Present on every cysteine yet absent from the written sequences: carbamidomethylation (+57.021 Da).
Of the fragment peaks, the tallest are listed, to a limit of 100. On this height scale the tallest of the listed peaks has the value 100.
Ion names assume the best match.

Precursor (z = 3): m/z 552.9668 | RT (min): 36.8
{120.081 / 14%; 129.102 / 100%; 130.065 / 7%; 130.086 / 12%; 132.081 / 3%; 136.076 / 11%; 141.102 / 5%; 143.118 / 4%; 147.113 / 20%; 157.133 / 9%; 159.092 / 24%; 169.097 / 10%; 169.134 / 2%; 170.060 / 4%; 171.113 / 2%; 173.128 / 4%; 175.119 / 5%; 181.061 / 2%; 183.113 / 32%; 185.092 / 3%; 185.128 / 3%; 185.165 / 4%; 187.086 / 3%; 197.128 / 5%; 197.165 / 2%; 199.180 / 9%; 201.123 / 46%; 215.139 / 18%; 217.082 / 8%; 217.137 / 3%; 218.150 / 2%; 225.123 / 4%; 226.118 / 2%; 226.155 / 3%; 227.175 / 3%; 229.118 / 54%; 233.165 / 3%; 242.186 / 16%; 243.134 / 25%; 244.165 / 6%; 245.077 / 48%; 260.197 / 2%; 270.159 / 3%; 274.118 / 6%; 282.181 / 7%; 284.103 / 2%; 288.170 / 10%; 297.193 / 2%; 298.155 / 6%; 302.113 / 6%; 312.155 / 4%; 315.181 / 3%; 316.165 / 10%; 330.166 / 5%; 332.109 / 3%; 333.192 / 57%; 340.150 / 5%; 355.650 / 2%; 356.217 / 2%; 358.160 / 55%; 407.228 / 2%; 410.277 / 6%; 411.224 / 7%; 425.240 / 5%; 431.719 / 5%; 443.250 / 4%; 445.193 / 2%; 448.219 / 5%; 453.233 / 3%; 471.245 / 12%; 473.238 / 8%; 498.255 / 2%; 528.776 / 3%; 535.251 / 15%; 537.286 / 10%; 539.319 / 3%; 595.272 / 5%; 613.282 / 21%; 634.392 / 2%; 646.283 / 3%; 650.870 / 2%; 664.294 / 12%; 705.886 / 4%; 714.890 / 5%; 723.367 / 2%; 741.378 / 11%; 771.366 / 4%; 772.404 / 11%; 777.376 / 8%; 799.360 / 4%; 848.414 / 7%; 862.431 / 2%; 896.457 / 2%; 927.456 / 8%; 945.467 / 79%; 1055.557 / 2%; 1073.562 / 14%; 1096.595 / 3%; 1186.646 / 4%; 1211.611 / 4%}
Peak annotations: 147.113 (y1 +K), 333.192 (y2 +W), 448.219 (y3 +D), 535.251 (y4 +S), 664.294 (y5 +E), 777.376 (y6 +L), 848.414 (y7 +A), 945.467 (y8 +P), 473.238 (y8 2+), 1073.562 (y9 +K), 537.286 (y9 2+), 1186.646 (y10 +I), 714.890 (y12 2+ +EL), 772.404 (y13 2+ +D), 229.118 (b2 +LD), 358.160 (b3 +E), 471.245 (b4 +L), 129.102 (y1-H2O), 130.086 (y1-NH3), 315.181 (y2-H2O), 316.165 (y2-NH3), 646.283 (y5-H2O), 927.456 (y8-H2O), 1055.557 (y9-H2O), 528.776 (y9-NH3 2+), 705.886 (y12-H2O 2+), 340.150 (b3-H2O), 453.233 (b4-H2O), 201.123 (a2), 330.166 (a3), 443.250 (a4), 141.102 (int PA-CO), 157.133 (int AL-CO), 169.097 (int PA), 185.128 (int AL), 199.180 (int LI-CO), 215.139 (int EL-CO), 217.082 (int ES), 225.123 (int EL-H2O), 226.155 (int KP), 227.175 (int LI), 242.186 (int IK), 243.134 (int EL), 245.077 (int DE), 274.118 (int DW-CO), 282.181 (int PAL), 297.193 (int KPA), 302.113 (int DW), 332.109 (int ESD), 356.217 (int ELI), 410.277 (int IKPA), 411.224 (int PALE), 445.193 (int LESD), 498.255 (int PALES), 613.282 (int PALESD), 159.092 (immonium W)
Proposed sequence: LDELIKPALESDWK
Match probability: 0.99
Mods: none; Chemical formula: C76H121N17O24; Error: +0.9 ppm; Matched intensity: 80%; Bond coverage: 13 of 13; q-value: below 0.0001; Protein match: Exported protein (VSAL_I0883, B6EHY9); Location: 616-629; Neutral mass: 1655.879 Da

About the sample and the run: Species: Aliivibrio salmonicida LFI1238. The sample: strain: LFI1238; medium: minimal medium with 1% beta-chitin as sole carbon source; time: mid-exponential phase. Proteolysis: trypsin. Fragmentation by HCD; spectra measured on Q Exactive.